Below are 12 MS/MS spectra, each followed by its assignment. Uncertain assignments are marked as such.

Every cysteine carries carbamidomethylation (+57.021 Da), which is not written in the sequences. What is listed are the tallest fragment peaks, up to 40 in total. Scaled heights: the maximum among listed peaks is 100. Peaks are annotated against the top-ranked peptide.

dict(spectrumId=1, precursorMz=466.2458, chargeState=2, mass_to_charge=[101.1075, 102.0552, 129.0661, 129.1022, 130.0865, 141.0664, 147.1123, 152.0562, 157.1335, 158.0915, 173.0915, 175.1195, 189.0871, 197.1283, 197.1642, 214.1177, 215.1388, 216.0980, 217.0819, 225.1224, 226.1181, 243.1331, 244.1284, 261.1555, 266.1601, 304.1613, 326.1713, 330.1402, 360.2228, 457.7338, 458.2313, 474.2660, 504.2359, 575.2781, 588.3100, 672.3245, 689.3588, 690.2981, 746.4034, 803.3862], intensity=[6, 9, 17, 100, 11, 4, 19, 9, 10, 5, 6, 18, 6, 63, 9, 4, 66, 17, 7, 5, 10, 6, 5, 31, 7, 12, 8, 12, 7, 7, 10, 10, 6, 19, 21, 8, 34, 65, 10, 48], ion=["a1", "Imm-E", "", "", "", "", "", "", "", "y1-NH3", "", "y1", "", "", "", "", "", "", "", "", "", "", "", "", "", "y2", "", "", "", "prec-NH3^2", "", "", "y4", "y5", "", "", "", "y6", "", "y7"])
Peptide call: KLDAAEER [0.98]
Modifications: none
Precursor error: -0.0 ppm
Cleavages seen: 6 of 7
Residues the ladder does not order: A5-E6
Probably mixed in: EITNNVNK (2+, m/z 466.25): 147.1123 is y1 | 243.1331 is b2 | 261.1555 is y2 | 360.2228 is y3 | 474.2660 is y4 | 588.3100 is y5 | 689.3588 is y6

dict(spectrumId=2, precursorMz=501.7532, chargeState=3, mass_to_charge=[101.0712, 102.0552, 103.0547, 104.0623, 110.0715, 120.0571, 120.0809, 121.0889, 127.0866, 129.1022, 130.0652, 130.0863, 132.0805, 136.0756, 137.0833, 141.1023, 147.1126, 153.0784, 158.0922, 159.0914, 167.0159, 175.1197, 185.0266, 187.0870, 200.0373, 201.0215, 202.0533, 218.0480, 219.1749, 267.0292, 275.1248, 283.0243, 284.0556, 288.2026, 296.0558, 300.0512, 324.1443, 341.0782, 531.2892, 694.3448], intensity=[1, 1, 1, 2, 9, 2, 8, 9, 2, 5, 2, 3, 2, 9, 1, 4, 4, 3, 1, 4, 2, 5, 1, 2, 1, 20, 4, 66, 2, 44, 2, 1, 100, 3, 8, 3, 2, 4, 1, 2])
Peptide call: no confident match

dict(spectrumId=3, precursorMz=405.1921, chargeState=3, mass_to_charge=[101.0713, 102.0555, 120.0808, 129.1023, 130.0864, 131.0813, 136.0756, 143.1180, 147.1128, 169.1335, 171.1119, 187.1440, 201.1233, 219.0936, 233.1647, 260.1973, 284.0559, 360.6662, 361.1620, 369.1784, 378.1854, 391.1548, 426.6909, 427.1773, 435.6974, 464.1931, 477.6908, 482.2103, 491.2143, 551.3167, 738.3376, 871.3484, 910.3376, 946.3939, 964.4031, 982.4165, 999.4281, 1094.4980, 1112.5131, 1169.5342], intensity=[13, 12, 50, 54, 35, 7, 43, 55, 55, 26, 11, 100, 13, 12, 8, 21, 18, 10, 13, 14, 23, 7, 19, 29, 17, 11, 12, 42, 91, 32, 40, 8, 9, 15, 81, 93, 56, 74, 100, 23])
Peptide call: unidentified

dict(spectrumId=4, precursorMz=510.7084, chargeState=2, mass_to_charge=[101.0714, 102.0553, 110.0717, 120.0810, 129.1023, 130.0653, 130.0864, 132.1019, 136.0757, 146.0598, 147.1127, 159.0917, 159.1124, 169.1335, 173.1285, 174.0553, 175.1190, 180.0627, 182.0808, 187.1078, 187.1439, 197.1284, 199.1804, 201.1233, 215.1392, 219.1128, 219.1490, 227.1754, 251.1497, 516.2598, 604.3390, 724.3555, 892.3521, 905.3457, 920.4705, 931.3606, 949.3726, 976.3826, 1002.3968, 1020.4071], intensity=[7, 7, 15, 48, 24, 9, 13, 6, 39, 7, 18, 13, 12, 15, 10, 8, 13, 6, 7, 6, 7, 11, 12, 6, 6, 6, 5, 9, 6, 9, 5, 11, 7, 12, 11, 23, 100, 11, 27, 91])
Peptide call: no reliable match

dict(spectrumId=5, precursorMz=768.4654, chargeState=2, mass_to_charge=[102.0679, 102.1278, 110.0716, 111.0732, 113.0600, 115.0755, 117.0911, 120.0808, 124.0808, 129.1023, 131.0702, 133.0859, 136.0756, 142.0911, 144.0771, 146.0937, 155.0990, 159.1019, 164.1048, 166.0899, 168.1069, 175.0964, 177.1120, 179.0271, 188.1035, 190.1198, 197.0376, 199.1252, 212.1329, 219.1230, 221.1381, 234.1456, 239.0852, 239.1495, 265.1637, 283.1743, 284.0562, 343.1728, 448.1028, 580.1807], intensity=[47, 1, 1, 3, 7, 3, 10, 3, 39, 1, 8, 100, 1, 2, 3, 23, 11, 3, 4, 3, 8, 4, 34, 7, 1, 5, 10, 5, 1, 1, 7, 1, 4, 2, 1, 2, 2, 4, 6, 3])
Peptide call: unidentified

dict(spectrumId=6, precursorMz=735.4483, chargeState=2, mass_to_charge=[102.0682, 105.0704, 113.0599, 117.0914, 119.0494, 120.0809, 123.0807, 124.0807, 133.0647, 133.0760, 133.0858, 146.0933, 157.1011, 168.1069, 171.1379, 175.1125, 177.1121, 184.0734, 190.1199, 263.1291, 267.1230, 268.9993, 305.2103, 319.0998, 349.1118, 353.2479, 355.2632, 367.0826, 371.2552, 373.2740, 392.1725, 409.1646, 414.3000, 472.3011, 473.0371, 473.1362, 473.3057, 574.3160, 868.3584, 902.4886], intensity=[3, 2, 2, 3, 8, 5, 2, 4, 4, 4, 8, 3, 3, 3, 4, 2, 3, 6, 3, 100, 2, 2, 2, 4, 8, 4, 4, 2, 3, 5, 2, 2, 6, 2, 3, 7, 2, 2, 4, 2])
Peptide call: unidentified

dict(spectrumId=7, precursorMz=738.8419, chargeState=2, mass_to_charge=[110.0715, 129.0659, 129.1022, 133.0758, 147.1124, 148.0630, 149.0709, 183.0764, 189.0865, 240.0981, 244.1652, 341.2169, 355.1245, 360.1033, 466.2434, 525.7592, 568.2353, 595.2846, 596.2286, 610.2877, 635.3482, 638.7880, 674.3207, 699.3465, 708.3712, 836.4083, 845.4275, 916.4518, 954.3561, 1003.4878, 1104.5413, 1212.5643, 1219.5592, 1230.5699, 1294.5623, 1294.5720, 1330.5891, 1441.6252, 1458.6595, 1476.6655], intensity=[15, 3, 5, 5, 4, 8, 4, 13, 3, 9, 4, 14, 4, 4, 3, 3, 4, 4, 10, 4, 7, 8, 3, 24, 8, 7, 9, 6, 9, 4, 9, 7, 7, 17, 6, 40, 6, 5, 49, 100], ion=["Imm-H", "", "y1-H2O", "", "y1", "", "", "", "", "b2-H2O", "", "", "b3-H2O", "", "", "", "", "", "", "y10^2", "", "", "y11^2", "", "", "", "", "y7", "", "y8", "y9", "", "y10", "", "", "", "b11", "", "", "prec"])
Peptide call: EQDTSSHLERM[Oxidation]K [0.95]
Modifications: oxidation on M11
Precursor error: +1.2 ppm
Cleavages seen: 6 of 11
Residues the ladder does not order: S6-M11

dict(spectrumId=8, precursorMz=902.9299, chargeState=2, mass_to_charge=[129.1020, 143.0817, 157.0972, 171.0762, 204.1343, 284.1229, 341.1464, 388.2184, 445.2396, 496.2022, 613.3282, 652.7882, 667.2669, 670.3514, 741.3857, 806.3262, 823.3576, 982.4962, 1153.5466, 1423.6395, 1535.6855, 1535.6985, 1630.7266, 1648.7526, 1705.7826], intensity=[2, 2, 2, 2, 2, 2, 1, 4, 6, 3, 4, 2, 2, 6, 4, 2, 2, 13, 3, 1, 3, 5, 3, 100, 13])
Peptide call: none found

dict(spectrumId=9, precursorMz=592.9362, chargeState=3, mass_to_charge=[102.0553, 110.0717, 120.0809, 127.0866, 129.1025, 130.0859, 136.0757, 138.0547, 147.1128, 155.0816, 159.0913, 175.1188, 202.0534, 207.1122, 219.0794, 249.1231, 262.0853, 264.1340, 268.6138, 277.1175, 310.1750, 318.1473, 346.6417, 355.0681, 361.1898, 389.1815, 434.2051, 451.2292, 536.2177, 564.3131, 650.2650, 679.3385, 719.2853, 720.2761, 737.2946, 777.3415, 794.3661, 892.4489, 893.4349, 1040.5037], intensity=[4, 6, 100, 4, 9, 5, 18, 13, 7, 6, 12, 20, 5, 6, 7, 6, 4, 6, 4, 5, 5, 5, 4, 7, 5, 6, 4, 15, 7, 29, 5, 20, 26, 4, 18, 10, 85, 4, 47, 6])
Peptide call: unknown

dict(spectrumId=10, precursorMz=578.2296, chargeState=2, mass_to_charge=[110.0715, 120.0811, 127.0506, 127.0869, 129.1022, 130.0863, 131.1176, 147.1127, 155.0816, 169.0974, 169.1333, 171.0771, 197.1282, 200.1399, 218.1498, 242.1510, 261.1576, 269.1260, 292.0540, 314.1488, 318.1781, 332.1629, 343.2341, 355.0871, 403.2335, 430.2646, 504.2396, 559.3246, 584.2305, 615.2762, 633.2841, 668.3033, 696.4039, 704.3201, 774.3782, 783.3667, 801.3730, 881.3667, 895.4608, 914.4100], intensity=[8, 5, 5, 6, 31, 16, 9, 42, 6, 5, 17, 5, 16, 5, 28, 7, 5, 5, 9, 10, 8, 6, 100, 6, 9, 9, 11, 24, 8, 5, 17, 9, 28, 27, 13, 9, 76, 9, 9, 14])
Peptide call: no peptide assigned

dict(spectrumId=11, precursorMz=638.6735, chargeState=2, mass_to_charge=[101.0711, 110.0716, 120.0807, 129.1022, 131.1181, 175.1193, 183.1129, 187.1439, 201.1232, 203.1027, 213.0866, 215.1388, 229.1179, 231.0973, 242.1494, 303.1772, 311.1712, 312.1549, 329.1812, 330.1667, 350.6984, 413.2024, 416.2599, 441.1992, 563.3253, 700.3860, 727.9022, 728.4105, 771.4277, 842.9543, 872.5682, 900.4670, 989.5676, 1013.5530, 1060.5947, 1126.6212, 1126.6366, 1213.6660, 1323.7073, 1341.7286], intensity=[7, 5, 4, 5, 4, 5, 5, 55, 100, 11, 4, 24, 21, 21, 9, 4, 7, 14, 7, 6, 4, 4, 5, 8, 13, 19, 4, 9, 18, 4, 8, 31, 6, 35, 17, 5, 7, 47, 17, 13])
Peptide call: no confident match

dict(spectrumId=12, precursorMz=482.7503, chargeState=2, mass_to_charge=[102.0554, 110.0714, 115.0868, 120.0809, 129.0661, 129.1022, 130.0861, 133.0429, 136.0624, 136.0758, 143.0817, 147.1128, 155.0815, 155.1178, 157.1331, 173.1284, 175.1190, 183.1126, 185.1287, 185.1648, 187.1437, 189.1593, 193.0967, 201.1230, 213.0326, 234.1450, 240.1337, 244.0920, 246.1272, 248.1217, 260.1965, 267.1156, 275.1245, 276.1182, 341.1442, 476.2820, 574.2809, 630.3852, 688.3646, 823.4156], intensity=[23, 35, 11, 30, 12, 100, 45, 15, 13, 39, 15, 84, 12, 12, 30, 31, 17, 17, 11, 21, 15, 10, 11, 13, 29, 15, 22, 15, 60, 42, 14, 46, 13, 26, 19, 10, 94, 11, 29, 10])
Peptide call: unknown

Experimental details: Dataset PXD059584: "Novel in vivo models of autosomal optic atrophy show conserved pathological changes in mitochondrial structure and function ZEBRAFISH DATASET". Derived from Danio rerio. Protease for the digest: trypsin. Instrument for these spectra: Q Exactive. Charge deconvolution was applied to those fragments whose charge was readable.